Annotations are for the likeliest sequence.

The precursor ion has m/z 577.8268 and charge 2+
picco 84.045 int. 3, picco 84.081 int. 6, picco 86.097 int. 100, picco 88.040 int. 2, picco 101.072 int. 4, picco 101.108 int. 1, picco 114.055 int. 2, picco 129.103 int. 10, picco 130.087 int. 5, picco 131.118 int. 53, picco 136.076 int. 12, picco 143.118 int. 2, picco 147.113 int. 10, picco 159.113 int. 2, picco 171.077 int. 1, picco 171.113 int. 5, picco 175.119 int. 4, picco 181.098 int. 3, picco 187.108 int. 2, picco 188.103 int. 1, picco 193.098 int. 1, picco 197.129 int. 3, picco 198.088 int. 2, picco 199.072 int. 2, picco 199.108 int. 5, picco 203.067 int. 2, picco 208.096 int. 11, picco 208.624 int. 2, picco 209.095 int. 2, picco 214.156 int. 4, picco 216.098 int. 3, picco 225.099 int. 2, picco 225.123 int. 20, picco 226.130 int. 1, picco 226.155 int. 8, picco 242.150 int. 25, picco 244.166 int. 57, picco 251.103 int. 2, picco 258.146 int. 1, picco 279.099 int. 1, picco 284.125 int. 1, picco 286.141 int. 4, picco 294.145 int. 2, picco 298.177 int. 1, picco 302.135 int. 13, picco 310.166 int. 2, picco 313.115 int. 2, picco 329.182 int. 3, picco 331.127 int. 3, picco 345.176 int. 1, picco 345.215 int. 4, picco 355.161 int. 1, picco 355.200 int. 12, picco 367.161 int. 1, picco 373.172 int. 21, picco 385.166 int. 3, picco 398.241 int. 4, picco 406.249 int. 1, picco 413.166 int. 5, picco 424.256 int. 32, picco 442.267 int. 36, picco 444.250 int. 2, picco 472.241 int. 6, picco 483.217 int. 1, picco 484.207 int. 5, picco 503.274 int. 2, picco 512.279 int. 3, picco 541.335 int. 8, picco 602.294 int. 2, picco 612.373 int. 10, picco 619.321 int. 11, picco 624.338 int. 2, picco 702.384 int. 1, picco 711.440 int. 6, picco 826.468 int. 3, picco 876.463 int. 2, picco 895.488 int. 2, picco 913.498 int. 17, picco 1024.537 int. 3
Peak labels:
86.097,imm L/I
244.166,y2
442.267,y4
424.256,y4-H2O
242.150,b2
373.172,int. SDVA
225.123,b2-NH3
913.498,y9
302.135,int. SDV
147.113,y1
612.373,y6
129.103,y1-H2O
226.155,y2-H2O
541.335,y5
711.440,y7
84.081,imm K-NH3
171.113,int. VA
130.087,y1-NH3
199.108,int. PT
286.141,int. DVA
101.072,imm Q
345.215,y3
214.156,a2
512.279,y10-H2O²⁺
84.045,imm Q-NH3
197.129,int. VP
1024.537,y10-NH3
331.127,int. QSD
181.098,int. PT-H2O
329.182,b3
216.098,int. QS
826.468,y8
313.115,int. QSD-H2O
203.067,int. SD
143.118,int. VA-CO
198.088,int. QS-H2O
895.488,y9-H2O
88.040,imm D
188.103,int. QS-CO
298.177,y6-NH3²⁺
284.125,int. SDV-H2O
101.108,imm K
Possible identities:
1) LQSDVAVPTPK - 99%
PTMs: none
Matched intensity: 73%
Bond coverage: 9 of 10
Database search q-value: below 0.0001
Protein's organism: Felis catus
Measured neutral mass: 1153.639 Da
Residues the ladder does not order: L1-Q2

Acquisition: The sample under study is from Felis catus. Resource study building a PeptideAtlas of the domestic cat proteome from immortalized feline cell lines, several tissues and serum using DDA proteomics. Tissues come from a single healthy cat, acquired as technical replicate runs; the aim is identification coverage, not comparison between groups. Sample conditions: material: brain tissue; health: healthy. The digestion used trypsin. Instrument = Q Exactive HF; fragmentation = HCD.